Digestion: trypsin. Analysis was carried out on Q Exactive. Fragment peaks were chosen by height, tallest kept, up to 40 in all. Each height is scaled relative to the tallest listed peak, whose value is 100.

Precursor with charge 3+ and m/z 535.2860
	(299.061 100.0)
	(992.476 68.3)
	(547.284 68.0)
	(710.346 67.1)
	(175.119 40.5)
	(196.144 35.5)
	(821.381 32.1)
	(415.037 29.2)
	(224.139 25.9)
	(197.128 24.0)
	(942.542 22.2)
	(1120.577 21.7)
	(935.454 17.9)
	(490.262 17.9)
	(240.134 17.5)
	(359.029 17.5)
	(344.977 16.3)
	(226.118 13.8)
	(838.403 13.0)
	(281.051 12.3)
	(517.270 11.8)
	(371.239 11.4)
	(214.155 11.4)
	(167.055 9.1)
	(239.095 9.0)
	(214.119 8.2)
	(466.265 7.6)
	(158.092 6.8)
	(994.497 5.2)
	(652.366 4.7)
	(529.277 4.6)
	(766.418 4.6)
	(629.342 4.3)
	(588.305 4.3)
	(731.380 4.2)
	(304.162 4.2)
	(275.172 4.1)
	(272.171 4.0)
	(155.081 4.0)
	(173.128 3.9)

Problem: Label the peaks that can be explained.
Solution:
* 175.119 = y1
* 304.162 = y2
* 490.262 = y4
* 547.284 = y5
* 710.346 = y6
* 838.403 = y7
* 935.454 = y8
* 992.476 = y9
* 1120.577 = y10
* 158.092 = y1-NH3
* 821.381 = y7-NH3
* 224.139 = b2-H2O
* 466.265 = b4-H2O
* 652.366 = b6-NH3
* 214.155 = a2
* 529.277 = parent-H2O+++
* 155.081 = int. GP
* 226.118 = int. PQ

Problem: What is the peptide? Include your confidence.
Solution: QLIEKGPQYGSVER
Estimated probability: 0.99

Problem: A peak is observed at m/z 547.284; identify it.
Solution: It is y5 at m/z 547.284: the last 5 residues (GSVER), charge 1+.

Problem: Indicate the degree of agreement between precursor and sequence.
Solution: The theoretical m/z is 535.2861, which gives an error of -0.2 ppm.

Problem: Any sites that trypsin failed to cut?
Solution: 1, located after K5.

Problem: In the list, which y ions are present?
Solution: y1, y2, y4, y5, y6, y7, y8, y9 and y10.